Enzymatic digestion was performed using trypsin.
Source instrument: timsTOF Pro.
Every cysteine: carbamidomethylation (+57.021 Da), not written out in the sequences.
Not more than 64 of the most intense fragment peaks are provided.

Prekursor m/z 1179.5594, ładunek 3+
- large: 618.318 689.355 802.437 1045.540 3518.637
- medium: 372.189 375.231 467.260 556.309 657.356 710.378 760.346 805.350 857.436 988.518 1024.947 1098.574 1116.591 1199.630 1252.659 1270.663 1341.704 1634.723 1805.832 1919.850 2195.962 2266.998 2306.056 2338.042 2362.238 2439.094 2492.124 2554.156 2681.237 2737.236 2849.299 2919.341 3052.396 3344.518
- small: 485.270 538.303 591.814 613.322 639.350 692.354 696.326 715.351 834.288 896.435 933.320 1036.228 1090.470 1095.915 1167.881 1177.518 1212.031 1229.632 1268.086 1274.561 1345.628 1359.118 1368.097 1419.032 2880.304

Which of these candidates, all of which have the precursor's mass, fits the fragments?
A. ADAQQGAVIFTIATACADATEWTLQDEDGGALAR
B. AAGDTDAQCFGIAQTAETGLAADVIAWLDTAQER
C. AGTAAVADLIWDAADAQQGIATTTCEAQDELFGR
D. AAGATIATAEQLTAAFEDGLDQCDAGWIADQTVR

Select D (AAGATIATAEQLTAAFEDGLDQCDAGWIADQTVR). b and y ions with a match: 0 for A, 0 for B, 2 for C and 30 for D.

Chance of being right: 99%
Fragment matches: b(5) 372.19, y(3) 375.23, b(6)-H2O 467.26, b(6) 485.27, b(7)-H2O 538.30, b(7) 556.31, y(5) 618.32, b(8)-H2O 639.35, b(8) 657.36, y(6) 689.36, y(12)^2 696.33, b(9)-H2O 710.38, y(13)^2 760.35, y(7) 802.44, b(10) 857.44, y(8) 988.52, y(18)^2 1024.95, y(9) 1045.54, b(12) 1098.57, y(10) 1116.59, b(13) 1199.63, b(14)-H2O 1252.66, y(23)-NH3^2 1268.09, b(14) 1270.66, b(15) 1341.70, y(14) 1634.72, y(17) 1919.85, y(19) 2195.96, y(20) 2267.00, b(23) 2306.06, y(21) 2338.04, y(22) 2439.09, b(25) 2492.12, y(26) 2880.30, b(29) 2919.34, y(28) 3052.40, b(33)-H2O 3344.52